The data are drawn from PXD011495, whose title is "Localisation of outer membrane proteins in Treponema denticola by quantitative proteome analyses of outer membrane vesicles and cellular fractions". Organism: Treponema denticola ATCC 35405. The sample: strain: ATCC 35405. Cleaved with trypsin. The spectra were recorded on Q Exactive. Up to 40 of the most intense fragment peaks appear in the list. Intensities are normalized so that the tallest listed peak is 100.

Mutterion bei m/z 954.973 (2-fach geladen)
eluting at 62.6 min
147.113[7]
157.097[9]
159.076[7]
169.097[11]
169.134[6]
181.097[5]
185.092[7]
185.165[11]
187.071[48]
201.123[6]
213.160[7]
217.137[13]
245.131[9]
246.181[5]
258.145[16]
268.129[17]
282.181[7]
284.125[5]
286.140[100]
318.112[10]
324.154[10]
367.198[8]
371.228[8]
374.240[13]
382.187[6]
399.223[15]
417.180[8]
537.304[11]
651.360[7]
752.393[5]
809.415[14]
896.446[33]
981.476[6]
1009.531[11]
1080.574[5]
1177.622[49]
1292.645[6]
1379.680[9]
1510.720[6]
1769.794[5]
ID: GEVIMSDPAISGTNYGAVK (confidence 0.99)
Modifications: none; Formula: C82H133N21O29S; Intensity explained: 84%; Bonds covered: 15 of 18; Protein's organism: Treponema denticola; Order not shown by the fragments: G1-E2, T13-N14, G16-A17
What each peak is: {"y1": 147.113, "y2": 246.181, "y4": 374.240, "y5": 537.304, "y7": 752.393, "y8": 809.415, "y9": 896.446, "y10": 1009.531, "y11": 1080.574, "y12": 1177.622, "y13": 1292.645, "y14": 1379.680, "y15": 1510.720, "b2": 187.071, "b3": 286.140, "b4": 399.223, "b3-H2O": 268.129, "a2": 159.076, "a3": 258.145, "a4": 371.228, "int(PA)": 169.097, "int(VI-CO)": 185.165, "int(IS)": 201.123, "int(VI)": 213.160, "int(IM-CO)": 217.137, "int(IM)": 245.131, "int(PAI)": 282.181, "int(DPA)": 284.125}